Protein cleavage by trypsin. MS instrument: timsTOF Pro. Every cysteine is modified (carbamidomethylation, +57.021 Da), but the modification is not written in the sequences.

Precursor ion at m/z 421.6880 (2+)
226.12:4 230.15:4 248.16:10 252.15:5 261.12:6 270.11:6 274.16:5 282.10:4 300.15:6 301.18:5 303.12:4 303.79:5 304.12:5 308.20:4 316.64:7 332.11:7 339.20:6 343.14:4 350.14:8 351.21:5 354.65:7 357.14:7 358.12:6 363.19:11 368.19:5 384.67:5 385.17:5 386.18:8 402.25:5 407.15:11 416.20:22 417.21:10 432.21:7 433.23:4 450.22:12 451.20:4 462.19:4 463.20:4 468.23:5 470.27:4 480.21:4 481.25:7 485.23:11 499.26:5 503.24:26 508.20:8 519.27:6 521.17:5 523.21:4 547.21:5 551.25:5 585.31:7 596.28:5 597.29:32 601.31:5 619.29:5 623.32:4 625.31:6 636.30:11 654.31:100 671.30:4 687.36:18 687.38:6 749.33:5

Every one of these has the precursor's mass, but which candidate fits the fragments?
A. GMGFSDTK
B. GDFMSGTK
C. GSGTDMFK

A. Match counts for b and y ions: 5 for A, 1 for B and 0 for C.

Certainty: 99%
Interpreted peaks:
230.15  y2-18
248.16  y2
350.14  internal FSD
363.19  y3
384.67  y7-17^2
407.15  internal GFSD
432.21  y4-18
450.22  y4
597.29  y5
636.30  y6-18
654.31  y6